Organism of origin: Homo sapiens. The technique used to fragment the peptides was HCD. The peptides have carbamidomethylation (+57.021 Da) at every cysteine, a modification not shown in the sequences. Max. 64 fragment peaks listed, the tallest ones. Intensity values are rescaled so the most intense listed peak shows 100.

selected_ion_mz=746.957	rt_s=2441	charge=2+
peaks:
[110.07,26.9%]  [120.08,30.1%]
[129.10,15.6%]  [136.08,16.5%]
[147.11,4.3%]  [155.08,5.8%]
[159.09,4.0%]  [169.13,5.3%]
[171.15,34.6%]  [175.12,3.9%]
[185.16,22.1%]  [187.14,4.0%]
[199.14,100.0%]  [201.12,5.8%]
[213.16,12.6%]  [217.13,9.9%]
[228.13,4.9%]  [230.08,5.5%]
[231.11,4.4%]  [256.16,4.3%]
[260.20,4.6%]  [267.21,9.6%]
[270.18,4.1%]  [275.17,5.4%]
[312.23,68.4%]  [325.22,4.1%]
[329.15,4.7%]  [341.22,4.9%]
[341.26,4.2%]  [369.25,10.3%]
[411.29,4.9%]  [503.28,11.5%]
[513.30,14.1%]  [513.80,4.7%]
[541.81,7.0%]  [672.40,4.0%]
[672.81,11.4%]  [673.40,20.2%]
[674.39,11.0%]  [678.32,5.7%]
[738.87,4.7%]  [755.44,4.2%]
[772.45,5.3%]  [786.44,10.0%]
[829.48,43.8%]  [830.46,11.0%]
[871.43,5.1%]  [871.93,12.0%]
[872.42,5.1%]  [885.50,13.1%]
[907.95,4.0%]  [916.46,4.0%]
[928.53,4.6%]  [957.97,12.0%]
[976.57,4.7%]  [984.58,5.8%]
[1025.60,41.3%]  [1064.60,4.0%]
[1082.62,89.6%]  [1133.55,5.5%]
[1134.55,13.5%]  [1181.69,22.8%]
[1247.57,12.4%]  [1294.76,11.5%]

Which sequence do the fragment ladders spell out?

The precursor's neutral mass is 1491.899 Da, given m/z 746.957 and charge 2+.

Take water plus a proton (19.018) as the start and read the y series from the C-terminus:
y1 147.11: +128.09 = K
y2 260.20: +113.09 = L/I
y4 503.28: +243.08 = possibly D + Q, or E + N (order not shown)
y6 673.40: +170.12 = possibly A + V, or G + L/I (order not shown)
y7 772.45: +99.05 = V
y8 829.48: +57.03 = G
y10 1025.60: +196.12 = possibly P + V (order not shown)
y11 1082.62: +57.02 = G
y12 1181.69: +99.07 = V
y13 1294.76: +113.07 = L/I
Spacing between the final y ion and MH+: 198.15 = possibly V + V

b series, read from the N-terminus, starting from a proton (1.007):
b2 199.14: +198.13 = possibly V + V
b3 312.23: +113.09 = L/I
b4 411.29: +99.06 = V

Putting the steps together: [gap 198.13]LVG[gap 196.12]GV[gap 170.12][gap 243.08]LK. This is not a full sequence. L is written for L/I.

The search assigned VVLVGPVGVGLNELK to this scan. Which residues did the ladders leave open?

VV weighs 198.137, for the gap of 198.13.
PV weighs 196.121, for the gap of 196.12.
GL weighs 170.106, for the gap of 170.12.
NE weighs 243.086, for the gap of 243.08.
The whole peptide comes to 1491.902 Da, against 1491.899 measured.

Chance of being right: 0.99
Fragment annotation: 129.10 y(1)-H2O; 147.11 y(1); 155.08 internal-GP; 171.15 a(2); 185.16 internal-VL-CO; 199.14 b(2); 213.16 internal-VL; 228.13 internal-LN; 256.16 internal-VGV; 260.20 y(2); 270.18 internal-LVG; 312.23 b(3); 369.25 internal-VLVG; 411.29 b(4); 503.28 y(4); 513.30 y(10)²⁺; 541.81 y(11)²⁺; 673.40 y(6); 755.44 y(7)-NH3; 772.45 y(7); 829.48 y(8); 1025.60 y(10); 1064.60 y(11)-H2O; 1082.62 y(11); 1181.69 y(12); 1294.76 y(13)